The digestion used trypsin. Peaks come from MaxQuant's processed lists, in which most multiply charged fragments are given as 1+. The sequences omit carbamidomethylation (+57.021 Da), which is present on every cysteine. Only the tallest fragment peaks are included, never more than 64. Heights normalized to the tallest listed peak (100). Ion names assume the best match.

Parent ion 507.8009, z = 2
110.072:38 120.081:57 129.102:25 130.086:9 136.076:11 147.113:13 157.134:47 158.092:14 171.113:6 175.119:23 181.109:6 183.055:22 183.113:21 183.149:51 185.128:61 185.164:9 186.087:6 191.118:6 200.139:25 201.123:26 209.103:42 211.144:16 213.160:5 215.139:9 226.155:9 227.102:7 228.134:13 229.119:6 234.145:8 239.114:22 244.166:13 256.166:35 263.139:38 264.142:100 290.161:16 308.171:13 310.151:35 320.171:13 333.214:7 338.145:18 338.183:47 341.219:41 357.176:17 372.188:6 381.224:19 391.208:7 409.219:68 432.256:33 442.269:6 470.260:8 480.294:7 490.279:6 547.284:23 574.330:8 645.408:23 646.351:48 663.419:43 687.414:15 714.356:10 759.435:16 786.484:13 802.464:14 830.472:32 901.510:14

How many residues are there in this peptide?
Peptide length = 10 residues.

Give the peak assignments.
175.119 (y1) | 432.256 (y4) | 547.284 (y5) | 646.351 (y6) | 759.435 (y7) | 830.472 (y8) | 901.510 (y9) | 185.128 (b2) | 256.166 (b3) | 158.092 (y1-NH3) | 157.134 (a2)

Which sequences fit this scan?
1. LAAIVDSLGR (99%)

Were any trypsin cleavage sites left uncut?
The peptide contains none.

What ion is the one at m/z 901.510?
At m/z 901.510: y9, corresponding to the last 9 residues (AAIVDSLGR), charge 1+.